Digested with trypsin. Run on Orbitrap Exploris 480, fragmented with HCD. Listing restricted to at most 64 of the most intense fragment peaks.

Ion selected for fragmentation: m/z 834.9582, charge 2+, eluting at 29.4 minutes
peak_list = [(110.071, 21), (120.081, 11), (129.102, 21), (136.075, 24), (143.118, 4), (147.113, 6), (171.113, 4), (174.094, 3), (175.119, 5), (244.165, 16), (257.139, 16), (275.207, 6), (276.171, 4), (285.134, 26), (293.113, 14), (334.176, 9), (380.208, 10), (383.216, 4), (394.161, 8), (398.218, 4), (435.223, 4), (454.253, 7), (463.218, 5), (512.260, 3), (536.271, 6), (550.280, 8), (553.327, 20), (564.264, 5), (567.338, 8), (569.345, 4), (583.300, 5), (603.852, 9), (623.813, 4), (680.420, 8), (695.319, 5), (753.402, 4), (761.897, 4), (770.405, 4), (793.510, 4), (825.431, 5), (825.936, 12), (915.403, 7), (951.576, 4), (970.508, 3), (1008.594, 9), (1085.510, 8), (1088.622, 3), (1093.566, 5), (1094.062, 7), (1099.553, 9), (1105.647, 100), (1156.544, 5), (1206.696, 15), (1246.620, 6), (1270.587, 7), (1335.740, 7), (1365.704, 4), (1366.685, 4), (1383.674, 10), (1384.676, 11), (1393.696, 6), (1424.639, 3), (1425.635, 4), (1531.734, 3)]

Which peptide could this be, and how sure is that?
GIYETPGGTILLAAHR
Certainty: 99%

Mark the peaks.
110.07 = immonium H | 136.08 = immonium Y | 143.12 = a2 | 171.11 = b2 | 175.12 = y1 | 293.11 = internal YE | 334.18 = b3 | 383.22 = y3 | 394.16 = internal YET | 435.22 = a4 | 454.25 = y4 | 463.22 = b4 | 536.27 = a5 | 553.33 = y11(2+) | 564.26 = b5 | 567.34 = y5 | 603.85 = y12(2+) | 680.42 = y6 | 793.51 = y7 | 951.58 = y9 | 1008.59 = y10 | 1088.62 = y11-17 | 1105.65 = y11 | 1206.70 = y12 | 1335.74 = y13

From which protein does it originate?
Argininosuccinate synthase (argG, B2UP27), residues 297 to 312.

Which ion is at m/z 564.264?
m/z 564.264 represents b5, namely the first 5 residues (GIYET), charge 1+.

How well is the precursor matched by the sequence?
The computed m/z is 834.9570; the error is therefore +1.4 ppm.